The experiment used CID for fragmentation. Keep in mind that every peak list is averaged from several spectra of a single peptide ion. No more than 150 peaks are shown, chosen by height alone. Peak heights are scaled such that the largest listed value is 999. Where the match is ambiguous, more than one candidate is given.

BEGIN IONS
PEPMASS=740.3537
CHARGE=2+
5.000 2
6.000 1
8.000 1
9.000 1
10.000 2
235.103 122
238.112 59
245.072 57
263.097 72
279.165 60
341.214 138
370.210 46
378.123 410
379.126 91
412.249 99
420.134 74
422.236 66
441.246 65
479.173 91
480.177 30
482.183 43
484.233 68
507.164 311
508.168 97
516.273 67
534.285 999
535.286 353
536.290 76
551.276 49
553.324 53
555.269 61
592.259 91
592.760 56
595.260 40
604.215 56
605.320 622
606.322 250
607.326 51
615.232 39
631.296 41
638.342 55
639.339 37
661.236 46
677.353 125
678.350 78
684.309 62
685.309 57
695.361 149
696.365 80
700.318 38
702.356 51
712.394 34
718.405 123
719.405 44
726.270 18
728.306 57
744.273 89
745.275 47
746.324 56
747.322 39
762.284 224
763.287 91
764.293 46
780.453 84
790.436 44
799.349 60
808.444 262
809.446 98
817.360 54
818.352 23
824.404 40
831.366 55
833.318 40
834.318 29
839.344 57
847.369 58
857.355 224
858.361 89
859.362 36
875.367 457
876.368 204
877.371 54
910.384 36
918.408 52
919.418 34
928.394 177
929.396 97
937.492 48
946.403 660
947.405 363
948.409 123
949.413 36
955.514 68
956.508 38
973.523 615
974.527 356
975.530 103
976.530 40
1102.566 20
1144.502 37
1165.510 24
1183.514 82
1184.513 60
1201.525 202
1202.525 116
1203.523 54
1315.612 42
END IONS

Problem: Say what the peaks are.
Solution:
m/z 279.165: y2
m/z 534.285: y5
m/z 605.320: y6
m/z 718.405: y7
m/z 973.523: y10
m/z 1102.566: y11
m/z 263.097: b2
m/z 378.123: b3
m/z 507.164: b4
m/z 604.215: b5
m/z 661.236: b6
m/z 762.284: b7
m/z 875.367: b8
m/z 946.403: b9
m/z 1144.502: b11
m/z 1201.525: b12
m/z 516.273: y5-H2O
m/z 955.514: y10-H2O
m/z 744.273: b7-H2O
m/z 857.355: b8-H2O
m/z 928.394: b9-H2O
m/z 1183.514: b12-H2O
m/z 235.103: a2
m/z 479.173: a4
m/z 847.369: a8
m/z 918.408: a9
m/z 245.072: internal-N[+0.9840]E
m/z 379.126: b3 iso1
m/z 480.177: a4 iso1
m/z 508.168: b4 iso1
m/z 535.286: y5 iso1
m/z 536.290: y5 iso2
m/z 606.322: y6 iso1
m/z 607.326: y6 iso2
m/z 719.405: y7 iso1
m/z 745.275: b7-H2O iso1
m/z 763.287: b7 iso1
m/z 764.293: b7 iso2
m/z 858.361: b8-H2O iso1
m/z 859.362: b8-H2O iso2
m/z 876.368: b8 iso1
m/z 877.371: b8 iso2
m/z 919.418: a9 iso1
m/z 929.396: b9-H2O iso1
m/z 947.405: b9 iso1
m/z 948.409: b9 iso2
m/z 949.413: b9 iso3
m/z 956.508: y10-H2O iso1
m/z 974.527: y10 iso1
m/z 975.530: y10 iso2
m/z 976.530: y10 iso3
m/z 1184.513: b12-H2O iso1
m/z 1202.525: b12 iso1
m/z 1203.523: b12 iso2

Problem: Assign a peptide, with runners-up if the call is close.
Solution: DFN[+0.9840]EPGTLAPTGLF
P(correct): 99%

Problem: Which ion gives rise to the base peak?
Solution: The peak at m/z 534.285 belongs to y5, i.e. the last 5 residues (PTGLF), charge 1+.

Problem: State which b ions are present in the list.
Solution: b2, b3, b4, b5, b6, b7, b8, b9, b11 and b12.

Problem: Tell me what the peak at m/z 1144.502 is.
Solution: m/z 1144.502 is b11: the first 11 residues (DFNEPGTLAPT), charge 1+.

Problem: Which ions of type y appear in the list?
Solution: y2, y5, y6, y7, y10 and y11.